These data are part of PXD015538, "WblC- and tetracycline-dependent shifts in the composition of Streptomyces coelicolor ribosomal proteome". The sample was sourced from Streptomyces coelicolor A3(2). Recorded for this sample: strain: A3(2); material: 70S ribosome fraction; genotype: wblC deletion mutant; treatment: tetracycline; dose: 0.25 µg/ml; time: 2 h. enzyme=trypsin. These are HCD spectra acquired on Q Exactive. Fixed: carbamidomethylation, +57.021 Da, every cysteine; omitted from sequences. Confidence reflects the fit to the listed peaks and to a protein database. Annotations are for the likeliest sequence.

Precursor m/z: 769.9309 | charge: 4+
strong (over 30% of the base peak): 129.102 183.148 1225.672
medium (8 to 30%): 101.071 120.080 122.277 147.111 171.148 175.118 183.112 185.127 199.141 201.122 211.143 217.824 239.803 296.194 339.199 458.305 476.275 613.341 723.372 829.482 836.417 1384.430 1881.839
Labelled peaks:
y12 1225.672
y12++ 613.341
imm F 120.080
y1 175.118
internal PIQ 339.199
y8 829.482
imm Q 101.071
y4 458.305
b3-NH3 296.194
Top candidate: KLAQNGVTTPFPIQAATIPDALAGKDILGR (confidence 60%)
Precursor neutral mass: 3075.694 Da